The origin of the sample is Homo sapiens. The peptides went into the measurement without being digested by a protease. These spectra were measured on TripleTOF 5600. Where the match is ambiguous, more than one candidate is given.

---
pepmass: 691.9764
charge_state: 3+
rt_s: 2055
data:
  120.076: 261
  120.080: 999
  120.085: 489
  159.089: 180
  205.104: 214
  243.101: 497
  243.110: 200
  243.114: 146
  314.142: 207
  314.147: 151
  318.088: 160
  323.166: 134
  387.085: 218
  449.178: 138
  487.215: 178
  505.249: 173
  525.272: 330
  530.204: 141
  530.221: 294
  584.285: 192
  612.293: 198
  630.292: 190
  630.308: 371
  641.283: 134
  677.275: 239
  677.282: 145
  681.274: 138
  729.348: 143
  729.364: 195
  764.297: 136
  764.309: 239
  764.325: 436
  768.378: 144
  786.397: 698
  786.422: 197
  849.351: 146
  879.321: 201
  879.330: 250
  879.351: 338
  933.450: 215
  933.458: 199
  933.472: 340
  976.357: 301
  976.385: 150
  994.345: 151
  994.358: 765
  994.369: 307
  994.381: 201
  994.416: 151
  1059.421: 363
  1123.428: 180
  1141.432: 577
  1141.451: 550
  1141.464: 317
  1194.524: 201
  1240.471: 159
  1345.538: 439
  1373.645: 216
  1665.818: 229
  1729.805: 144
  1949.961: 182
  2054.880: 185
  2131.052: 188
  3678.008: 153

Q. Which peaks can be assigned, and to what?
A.
ion	m/z
y2 +HS	243.110
y3 +A	314.147
y5 +SE	530.221
y6 +F	677.282
y7 +S	764.325
y8 +D	879.351
y9 +D	994.369
y10 +F	1141.451
y12 +GF	1345.538
b6	630.308
b8 +VG	786.397
b9 +F	933.472
y9-H2O	976.357
y10-H2O	1123.428
b6-H2O	612.293
b8-H2O	768.378
imm F	120.080

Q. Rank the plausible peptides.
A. DKDASIVGFFDDSFSEAHS 0.99

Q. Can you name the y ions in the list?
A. y2, y3, y5, y6, y7, y8, y9, y10 and y12.

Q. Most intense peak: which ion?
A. The signal at m/z 120.080 is annotated imm F: the immonium ion of phenylalanine.

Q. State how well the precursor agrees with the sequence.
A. The expected m/z is 691.9727, making the error +5.3 ppm.

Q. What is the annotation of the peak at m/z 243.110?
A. For m/z 243.110, the assignment is y2: the last 2 residues (HS), charge 1+.